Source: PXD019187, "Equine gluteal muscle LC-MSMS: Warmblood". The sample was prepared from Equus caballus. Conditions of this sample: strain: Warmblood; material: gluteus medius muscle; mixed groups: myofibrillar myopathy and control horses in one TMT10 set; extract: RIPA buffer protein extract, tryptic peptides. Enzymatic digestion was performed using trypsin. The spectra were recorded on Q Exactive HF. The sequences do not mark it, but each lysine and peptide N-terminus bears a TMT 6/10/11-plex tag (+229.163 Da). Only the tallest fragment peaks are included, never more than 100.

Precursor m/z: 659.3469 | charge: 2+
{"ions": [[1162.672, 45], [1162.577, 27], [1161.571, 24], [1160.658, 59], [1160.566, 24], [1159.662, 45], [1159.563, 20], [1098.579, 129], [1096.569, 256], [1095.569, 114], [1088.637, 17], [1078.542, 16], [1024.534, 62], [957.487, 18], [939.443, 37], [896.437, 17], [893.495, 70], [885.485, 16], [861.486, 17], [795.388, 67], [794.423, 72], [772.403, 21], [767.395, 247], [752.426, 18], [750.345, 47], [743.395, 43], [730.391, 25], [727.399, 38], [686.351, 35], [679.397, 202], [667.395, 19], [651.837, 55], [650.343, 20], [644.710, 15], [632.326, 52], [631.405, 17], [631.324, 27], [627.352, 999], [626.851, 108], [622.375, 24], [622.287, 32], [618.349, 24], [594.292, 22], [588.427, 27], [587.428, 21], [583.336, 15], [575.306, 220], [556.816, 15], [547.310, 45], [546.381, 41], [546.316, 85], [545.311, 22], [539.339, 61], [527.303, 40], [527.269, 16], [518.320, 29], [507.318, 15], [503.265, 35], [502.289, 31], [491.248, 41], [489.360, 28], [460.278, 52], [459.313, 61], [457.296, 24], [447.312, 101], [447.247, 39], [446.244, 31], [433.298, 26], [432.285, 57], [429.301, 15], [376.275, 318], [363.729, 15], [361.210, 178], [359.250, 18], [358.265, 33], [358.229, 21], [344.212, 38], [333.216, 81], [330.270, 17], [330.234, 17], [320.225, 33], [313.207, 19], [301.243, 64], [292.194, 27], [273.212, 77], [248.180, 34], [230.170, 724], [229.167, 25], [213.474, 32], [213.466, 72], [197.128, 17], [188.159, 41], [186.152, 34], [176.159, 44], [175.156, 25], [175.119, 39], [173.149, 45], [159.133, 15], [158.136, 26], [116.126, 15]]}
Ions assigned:
y1 +K	376.275
y4 +GYM(+15.99)	743.395
y6 +VD	957.487
b1 +M	361.210
b2 +V	460.278
b3 +D	575.306
b4 +G	632.326
b5 +Y	795.388
y1-H2O	358.265
y1-NH3	359.250
y2-CH4SO	459.313
y3-CH4SO	622.375
y4-CH4SO	679.397
y5-CH4SO	794.423
y6-CH4SO	893.495
a1	333.216
a2	432.285
a3	547.310
a5	767.395
prec-CH4SO++	627.352
prec-H2O++	650.343
tag ion	230.170
Match: MVDGYM(+15.99)K
ID confidence: 99%
Mods: oxidation on M6; Formula: C52[13C]8H98N10[15N]2O16S2; Matched intensity: 55%; Protein: [histone H3]-lysine(4) N-trimethyltransferase (SMYD1, A0A3Q2I5T8); Protein positions: 438-444; Precursor neutral mass: 1316.679 Da